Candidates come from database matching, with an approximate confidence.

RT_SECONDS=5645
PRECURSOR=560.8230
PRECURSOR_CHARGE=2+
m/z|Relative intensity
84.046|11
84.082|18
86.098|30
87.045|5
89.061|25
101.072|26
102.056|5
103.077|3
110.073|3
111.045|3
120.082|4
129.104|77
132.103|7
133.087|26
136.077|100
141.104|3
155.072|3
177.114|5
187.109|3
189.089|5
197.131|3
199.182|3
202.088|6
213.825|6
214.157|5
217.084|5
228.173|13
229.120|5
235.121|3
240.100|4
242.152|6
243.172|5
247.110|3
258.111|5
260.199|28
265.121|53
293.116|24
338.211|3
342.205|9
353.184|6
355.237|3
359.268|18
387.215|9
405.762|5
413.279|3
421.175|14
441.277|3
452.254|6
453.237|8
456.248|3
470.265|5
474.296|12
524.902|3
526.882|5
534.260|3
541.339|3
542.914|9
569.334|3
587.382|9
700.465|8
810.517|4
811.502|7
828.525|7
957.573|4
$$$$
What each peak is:
132.103,y1
260.199,y2
359.268,y3
474.296,y4
587.382,y5
700.465,y6
828.525,y7
957.573,y8
293.116,b2
421.175,b3
534.260,b4
243.172,y2-NH3
810.517,y7-H2O
811.502,y7-NH3
405.762,y7-H2O^2
265.121,a2
214.157,int QL-CO
228.173,int VK
229.120,int LD
240.100,int EQ-H2O
242.152,int QL
258.111,int EQ
342.205,int LLD
355.237,int QLL
441.277,int LLDV
470.265,int QLLD
84.046,immonium E-H2O
84.082,immonium K-NH3
86.098,immonium L/I
101.072,immonium Q
102.056,immonium E
136.077,immonium Y
Best hit: YEQLLDVKL - 90%; YEQLLDVKI - 5%
I/L variants: identical fragment masses.
PTMs: none; Formula: C52H85N11O16; Monoisotopic mass: 1119.6176 Da; Mass error: +12.4 ppm; Observed mass: 1119.631 Da; Order not fixed by the main ion series: none

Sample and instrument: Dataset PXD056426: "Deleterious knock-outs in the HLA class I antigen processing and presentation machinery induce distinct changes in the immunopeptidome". The sample is from Homo sapiens. The sample: strain: HAP1; material: cultured cells; extract: HLA class I immunopeptides (W6/32 immunoprecipitation). Enzyme: none (no digestion step). Spectra from Q Exactive HF, fragmentation method HCD.